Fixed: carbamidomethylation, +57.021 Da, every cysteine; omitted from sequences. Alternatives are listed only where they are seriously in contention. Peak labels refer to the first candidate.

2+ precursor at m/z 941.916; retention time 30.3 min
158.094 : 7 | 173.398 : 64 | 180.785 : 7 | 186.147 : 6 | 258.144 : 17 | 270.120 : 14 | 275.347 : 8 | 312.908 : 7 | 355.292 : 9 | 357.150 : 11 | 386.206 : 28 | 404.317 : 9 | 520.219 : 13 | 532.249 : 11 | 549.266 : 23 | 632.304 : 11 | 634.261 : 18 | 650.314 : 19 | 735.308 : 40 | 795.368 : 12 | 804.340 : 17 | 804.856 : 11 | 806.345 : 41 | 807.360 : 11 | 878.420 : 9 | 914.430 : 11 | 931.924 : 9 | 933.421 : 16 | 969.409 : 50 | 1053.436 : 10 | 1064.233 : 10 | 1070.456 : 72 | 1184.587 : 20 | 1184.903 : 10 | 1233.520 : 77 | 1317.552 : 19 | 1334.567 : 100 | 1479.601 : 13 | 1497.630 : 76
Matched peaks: 258.144: b3; 270.120: y2; 357.150: y3; 386.206: b4; 520.219: y4; 532.249: b5-NH3; 549.266: b5; 632.304: b6-H2O; 634.261: y5; 650.314: b6; 735.308: y6; 795.368: b7-H2O; 804.340: y13-H2O++; 806.345: y7; 914.430: b8; 969.409: y8; 1053.436: y9-NH3; 1070.456: y9; 1233.520: y10; 1317.552: y11-NH3; 1334.567: y11; 1497.630: y12
Rank 1: SGLQYTYTYATNYSHN, probability 0.99
PTMs: none
Formula: C84H115N21O29
Matched intensity: 75%
Bond coverage: 12 of 15
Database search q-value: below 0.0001
From protein: Leucine-specific-binding protein (livK, A0A0D8FQH3)
Position in protein: 289-304
Species: Ferrimicrobium acidiphilum
Measured neutral mass: 1881.817 Da
Residues the ladder does not order: S1-L3, H15-N16

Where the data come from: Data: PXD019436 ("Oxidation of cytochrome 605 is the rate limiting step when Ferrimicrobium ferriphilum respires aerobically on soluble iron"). Biological source: Ferrimicrobium acidiphilum DSM 19497. The sample: run type: fraction series; strain: DSM 19497; material: cells; fraction: basic reverse phase fraction 09. Enzyme used for proteolysis: trypsin. Mass spectrometer Orbitrap Fusion, fragmentation HCD.